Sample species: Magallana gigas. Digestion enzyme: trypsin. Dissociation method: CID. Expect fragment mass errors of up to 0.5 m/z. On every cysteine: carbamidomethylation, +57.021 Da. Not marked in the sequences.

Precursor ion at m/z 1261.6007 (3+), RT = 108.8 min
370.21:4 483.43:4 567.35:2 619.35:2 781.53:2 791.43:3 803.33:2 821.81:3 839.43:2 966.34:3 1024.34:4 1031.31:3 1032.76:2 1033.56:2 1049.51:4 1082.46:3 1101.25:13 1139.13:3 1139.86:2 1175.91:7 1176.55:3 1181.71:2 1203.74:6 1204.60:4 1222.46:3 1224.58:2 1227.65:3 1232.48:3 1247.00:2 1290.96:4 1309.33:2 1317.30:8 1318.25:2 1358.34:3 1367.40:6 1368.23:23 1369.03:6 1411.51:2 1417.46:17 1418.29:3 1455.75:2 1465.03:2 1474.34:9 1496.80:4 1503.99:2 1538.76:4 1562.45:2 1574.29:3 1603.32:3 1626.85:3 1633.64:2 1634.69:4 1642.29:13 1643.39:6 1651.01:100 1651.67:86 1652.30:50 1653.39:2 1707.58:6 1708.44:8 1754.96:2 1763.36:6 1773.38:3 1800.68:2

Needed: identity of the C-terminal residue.
K, lysine.

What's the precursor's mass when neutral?
3781.780 Da; that is (m/z − 1.00728) times 3.

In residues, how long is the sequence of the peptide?
35 amino acid residues.

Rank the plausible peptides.
LQQIPQEIVTLNEDDDEQLSHDSSSAVATTNEAGK 99%

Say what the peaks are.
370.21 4 b3
483.43 4 b4
567.35 2 none
619.35 2 y6
781.53 2 none
791.43 3 y8
803.33 2 none
821.81 3 none
839.43 2 none
966.34 3 y19++
1024.34 4 none
1031.31 3 none
1032.76 2 none
1033.56 2 none
1049.51 4 b9
1082.46 3 none
1101.25 13 y31+++
1139.13 3 y22++
1139.86 2 none
1175.91 7 none
1176.55 3 none
1181.71 2 none
1203.74 6 y23++
1204.60 4 none
1222.46 3 y13
1224.58 2 none
1227.65 3 none
1232.48 3 none
1247.00 2 none
1290.96 4 none
1309.33 2 none
1317.30 8 y25++
1318.25 2 none
1358.34 3 none
1367.40 6 none
1368.23 23 b24++
1369.03 6 none
1411.51 2 none
1417.46 17 y27++
1418.29 3 none
1455.75 2 none
1465.03 2 none
1474.34 9 none
1496.80 4 b27++
1503.99 2 none
1538.76 4 none
1562.45 2 none
1574.29 3 none
1603.32 3 none
1626.85 3 none
1633.64 2 none
1634.69 4 none
1642.29 13 none
1643.39 6 none
1651.01 100 y31++
1651.67 86 none
1652.30 50 none
1653.39 2 none
1707.58 6 y32++
1708.44 8 none
1754.96 2 b32++
1763.36 6 none
1773.38 3 none
1800.68 2 none

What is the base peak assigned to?
Ion: y31++. m/z: 1651.01. Corresponds to the last 31 residues (PQEIVTLNEDDDEQLSHDSSSAVATTNEAGK), charge 2+.

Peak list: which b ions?
b3, b4, b9, b24, b27 and b32.